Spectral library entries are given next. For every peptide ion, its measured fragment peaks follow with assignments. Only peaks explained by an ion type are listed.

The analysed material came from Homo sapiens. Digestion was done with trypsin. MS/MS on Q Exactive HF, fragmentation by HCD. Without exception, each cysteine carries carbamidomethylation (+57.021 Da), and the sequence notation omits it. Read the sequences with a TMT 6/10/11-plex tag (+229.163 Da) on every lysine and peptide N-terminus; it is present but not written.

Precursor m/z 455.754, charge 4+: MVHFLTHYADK
pic 110.07 intensité 1.00 = imm(H)
pic 120.08 intensité 0.32 = imm(F)
pic 136.08 intensité 0.57 = imm(Y)
pic 211.12 intensité 0.05 = internal-TH-28
pic 230.17 intensité 0.29 = tag ion
pic 239.11 intensité 0.05 = internal-TH
pic 273.13 intensité 0.03 = internal-HY-28
pic 299.17 intensité 0.18 = b3^2
pic 301.13 intensité 0.03 = internal-HY
pic 333.22 intensité 0.08 = a1
pic 361.21 intensité 0.26 = b1
pic 372.71 intensité 0.09 = b4^2
pic 376.28 intensité 0.25 = y1
pic 432.28 intensité 0.08 = a2
pic 460.28 intensité 0.32 = b2
pic 470.77 intensité 0.06 = b6-18^2
pic 491.30 intensité 0.16 = y2
pic 562.34 intensité 0.22 = y3
pic 569.34 intensité 0.05 = a3
pic 597.34 intensité 0.22 = b3
pic 716.41 intensité 0.02 = a4
pic 725.40 intensité 0.09 = y4
pic 744.41 intensité 0.07 = b4
pic 857.49 intensité 0.05 = b5
pic 940.53 intensité 0.05 = b6-18
Est. probability: 99%

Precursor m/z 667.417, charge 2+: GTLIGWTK
pic 159.09 intensité 0.07 = imm(W)
pic 230.17 intensité 1.00 = tag ion
pic 259.20 intensité 0.09 = a1
pic 287.19 intensité 0.22 = b1
pic 360.24 intensité 0.26 = a2
pic 370.23 intensité 0.04 = b2-18
pic 376.28 intensité 0.34 = y1
pic 388.24 intensité 0.62 = b2
pic 473.33 intensité 0.39 = a3
pic 477.32 intensité 0.37 = y2
pic 483.31 intensité 0.07 = b3-18
pic 501.32 intensité 0.76 = b3
pic 586.41 intensité 0.15 = a4
pic 614.41 intensité 0.37 = b4
pic 663.40 intensité 0.16 = y3
pic 671.43 intensité 0.40 = b5
pic 720.42 intensité 0.58 = y4
pic 829.51 intensité 0.25 = a6
pic 833.51 intensité 0.21 = y5
pic 857.51 intensité 0.16 = b6
pic 946.59 intensité 0.06 = y6
pic 958.56 intensité 0.06 = b7
pic 1047.64 intensité 0.05 = y7
Est. probability: 99%

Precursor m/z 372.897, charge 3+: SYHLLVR
pic 110.07 intensité 1.00 = imm(H)
pic 136.08 intensité 0.09 = imm(Y)
pic 158.09 intensité 0.09 = y1-17
pic 175.12 intensité 0.36 = y1
pic 185.16 intensité 0.10 = internal-LV-28
pic 199.18 intensité 0.07 = internal-LL-28
pic 213.16 intensité 0.04 = internal-LV
pic 227.18 intensité 0.07 = internal-LL
pic 230.17 intensité 0.21 = tag ion
pic 257.16 intensité 0.09 = y2-17
pic 274.19 intensité 0.08 = y2
pic 289.21 intensité 0.07 = a1
pic 317.20 intensité 0.31 = b1
pic 370.24 intensité 0.03 = y3-17
pic 387.27 intensité 0.20 = y3
pic 452.27 intensité 0.22 = a2
pic 462.26 intensité 0.05 = b2-18
pic 480.27 intensité 0.30 = b2
pic 500.36 intensité 0.18 = y4
pic 589.33 intensité 0.07 = a3
pic 617.33 intensité 0.05 = b3
Est. probability: 99%

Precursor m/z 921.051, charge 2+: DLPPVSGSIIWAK
pic 230.17 intensité 1.00 = tag ion
pic 294.18 intensité 0.09 = internal-PPV
pic 345.20 intensité 0.82 = b1
pic 376.28 intensité 0.37 = y1
pic 430.29 intensité 0.26 = a2
pic 447.31 intensité 0.15 = y2
pic 458.28 intensité 0.31 = b2
pic 525.27 intensité 0.06 = internal-PPVSGS
pic 555.33 intensité 0.10 = b3
pic 633.39 intensité 0.23 = y3
pic 692.41 intensité 0.07 = y11^2
pic 746.48 intensité 0.09 = y4
pic 1090.65 intensité 0.08 = y8
pic 1383.82 intensité 0.07 = y11
Est. probability: 99%

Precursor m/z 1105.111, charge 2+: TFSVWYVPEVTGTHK
pic 110.07 intensité 0.14 = imm(H)
pic 159.09 intensité 0.09 = imm(W)
pic 227.10 intensité 0.13 = internal-PE
pic 230.17 intensité 0.82 = tag ion
pic 303.22 intensité 0.14 = a1
pic 326.17 intensité 0.14 = internal-VPE
pic 331.22 intensité 0.36 = b1
pic 376.28 intensité 0.46 = y1
pic 450.29 intensité 0.12 = a2
pic 460.28 intensité 0.06 = b2-18
pic 478.29 intensité 0.27 = b2
pic 513.33 intensité 0.43 = y2
pic 537.32 intensité 0.19 = a3
pic 547.31 intensité 0.22 = b3-18
pic 565.32 intensité 1.00 = b3
pic 614.38 intensité 0.12 = y3
pic 636.39 intensité 0.41 = a4
pic 646.38 intensité 0.23 = b4-18
pic 664.39 intensité 0.87 = b4
pic 671.40 intensité 0.19 = y4
pic 772.45 intensité 0.22 = y5
pic 822.47 intensité 0.25 = a5
pic 850.47 intensité 0.58 = b5
pic 871.52 intensité 0.12 = y6
pic 985.53 intensité 0.12 = a6
pic 1013.53 intensité 0.34 = b6
pic 1079.61 intensité 0.06 = y8-18
pic 1097.62 intensité 0.41 = y8
pic 1112.60 intensité 0.10 = b7
pic 1196.68 intensité 0.06 = y9
Est. probability: 99%